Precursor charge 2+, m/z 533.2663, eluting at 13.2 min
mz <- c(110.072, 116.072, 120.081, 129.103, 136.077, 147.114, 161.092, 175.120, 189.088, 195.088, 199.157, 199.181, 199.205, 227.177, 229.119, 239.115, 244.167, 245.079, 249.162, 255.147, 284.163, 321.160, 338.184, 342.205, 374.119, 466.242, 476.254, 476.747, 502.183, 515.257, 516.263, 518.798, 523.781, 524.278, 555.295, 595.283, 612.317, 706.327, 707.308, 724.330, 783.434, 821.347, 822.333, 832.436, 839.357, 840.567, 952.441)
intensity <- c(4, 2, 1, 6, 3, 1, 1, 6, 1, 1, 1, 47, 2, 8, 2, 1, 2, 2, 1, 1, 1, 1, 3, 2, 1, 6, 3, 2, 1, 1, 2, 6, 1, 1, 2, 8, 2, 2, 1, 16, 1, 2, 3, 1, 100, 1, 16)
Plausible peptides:
#1 LIDEEQYR (confidence 99%)
Elemental formula: C46H72N12O17 | Explained intensity: 81% | Species: Acididesulfobacillus acetoxydans
Peak assignments: 175.120 = y1, 338.184 = y2, 466.242 = y3, 595.283 = y4, 724.330 = y5, 839.357 = y6, 952.441 = y7, 227.177 = b2, 342.205 = b3, 321.160 = y2-NH3, 707.308 = y5-NH3, 821.347 = y6-H2O, 822.333 = y6-NH3, 199.181 = a2, 229.119 = ID internal, 245.079 = DE internal, 374.119 = DEE internal, 502.183 = DEEQ internal, 136.077 = imm Y

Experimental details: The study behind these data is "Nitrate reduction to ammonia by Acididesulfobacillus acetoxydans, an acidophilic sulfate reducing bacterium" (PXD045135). This sample is of Acididesulfobacillus acetoxydans origin. The sample: strain: DSM 29876; material: cells; medium: anoxic basal medium with glycerol and yeast extract; time: mid-exponential phase; treatment: nitrate as electron acceptor (20 mM nitrate). Digestion of the proteins employed trypsin. Fragment spectra were generated by HCD and measured on Orbitrap Exploris 480.